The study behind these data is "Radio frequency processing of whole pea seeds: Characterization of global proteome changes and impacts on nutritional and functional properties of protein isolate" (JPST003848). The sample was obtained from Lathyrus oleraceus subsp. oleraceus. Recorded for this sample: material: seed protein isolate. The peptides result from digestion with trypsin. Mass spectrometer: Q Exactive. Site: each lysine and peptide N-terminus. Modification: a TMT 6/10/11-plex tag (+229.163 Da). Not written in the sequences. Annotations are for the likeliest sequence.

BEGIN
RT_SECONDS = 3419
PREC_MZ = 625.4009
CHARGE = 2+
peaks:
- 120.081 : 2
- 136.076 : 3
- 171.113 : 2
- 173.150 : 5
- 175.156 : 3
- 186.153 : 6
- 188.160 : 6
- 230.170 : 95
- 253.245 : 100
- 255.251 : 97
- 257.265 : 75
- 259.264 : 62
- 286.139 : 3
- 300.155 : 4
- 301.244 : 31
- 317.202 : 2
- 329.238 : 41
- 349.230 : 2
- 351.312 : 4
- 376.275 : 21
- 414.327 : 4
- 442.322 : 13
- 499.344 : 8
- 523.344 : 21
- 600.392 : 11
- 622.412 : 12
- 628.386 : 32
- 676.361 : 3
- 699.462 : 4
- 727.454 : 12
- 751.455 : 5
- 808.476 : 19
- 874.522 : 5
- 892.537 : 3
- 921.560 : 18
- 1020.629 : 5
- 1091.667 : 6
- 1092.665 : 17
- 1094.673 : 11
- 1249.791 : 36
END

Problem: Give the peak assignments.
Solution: [(376.28, "y1 +K"), (523.34, "y2 +F"), (622.41, "y3 +V"), (751.46, "y4 +E"), (808.48, "y5 +G"), (921.56, "y6 +I"), (329.24, "b1 +V"), (442.32, "b2 +I"), (499.34, "b3 +G"), (628.39, "b4 +E"), (727.45, "b5 +V"), (874.52, "b6 +F"), (301.24, "a1"), (414.33, "a2"), (600.39, "a4"), (699.46, "a5"), (1249.79, "parent"), (286.14, "GEV internal"), (300.16, "IGE internal"), (120.08, "F immonium"), (230.17, "tag ion")]

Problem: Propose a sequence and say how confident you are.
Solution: VIGEVFK [secure]

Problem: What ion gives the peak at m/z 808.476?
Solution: m/z 808.476 is y5: the last 5 residues (GEVFK), charge 1+.

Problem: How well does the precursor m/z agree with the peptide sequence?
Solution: The error is +2.0 ppm relative to the theoretical m/z of 625.3997.